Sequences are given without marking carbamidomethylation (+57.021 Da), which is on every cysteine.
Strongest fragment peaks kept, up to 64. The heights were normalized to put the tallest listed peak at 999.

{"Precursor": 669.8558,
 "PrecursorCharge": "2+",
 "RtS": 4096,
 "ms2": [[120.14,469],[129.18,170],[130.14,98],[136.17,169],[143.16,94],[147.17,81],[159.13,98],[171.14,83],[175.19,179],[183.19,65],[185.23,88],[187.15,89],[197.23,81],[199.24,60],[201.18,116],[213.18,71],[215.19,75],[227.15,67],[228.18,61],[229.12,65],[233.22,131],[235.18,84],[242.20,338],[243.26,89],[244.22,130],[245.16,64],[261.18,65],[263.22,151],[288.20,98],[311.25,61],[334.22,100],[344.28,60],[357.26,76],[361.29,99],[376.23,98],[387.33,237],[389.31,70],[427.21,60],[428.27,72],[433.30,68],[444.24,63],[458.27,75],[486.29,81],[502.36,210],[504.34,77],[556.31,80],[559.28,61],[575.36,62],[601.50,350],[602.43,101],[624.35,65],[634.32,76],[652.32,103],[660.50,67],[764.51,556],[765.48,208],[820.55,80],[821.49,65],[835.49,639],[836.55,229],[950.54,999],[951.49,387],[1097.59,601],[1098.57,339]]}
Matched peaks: y1 = 175.19, y2 = 288.20, y3 = 387.33, y4 = 502.36, y5 = 601.50, y6 = 764.51, y7 = 835.49, y8 = 950.54, y9 = 1097.59, y11++ = 634.32, b2 = 129.18, b3 = 242.20, b4 = 389.31, b5 = 504.34, b6 = 575.36, b5-H2O = 486.29, a4 = 361.29, F immonium = 120.14, Y immonium = 136.17, y5 13C = 602.43, y6 13C = 765.48, y7 13C = 836.55, y8 13C = 951.49, y9 13C = 1098.57
Leading candidate: AGLFDAYVDVLR
Reliability: 0.99
Modified residues: none
Molecular formula: C62H95N15O18
Calculated mass: 1337.6980 Da
Error: -0.7 ppm

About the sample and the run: Sample from Exaiptasia diaphana. The study asks how the identity of the dinoflagellate symbiont (native Breviolum minutum versus non-native Symbiodinium microadriaticum or Durusdinium trenchii) shapes the host proteome and metabolome response of the anemone Aiptasia to heat stress. Inoculated anemones were kept at control temperature or ramped to 32 °C, with 5 replicate jars per symbiont and temperature, and the host fraction was analysed. Recorded for this sample: material: host tissue fraction (symbionts removed). Digestion of the proteins employed trypsin. Fragmentation: HCD; instrument: Orbitrap Fusion Lumos. Fragment tolerance: 0.5 m/z.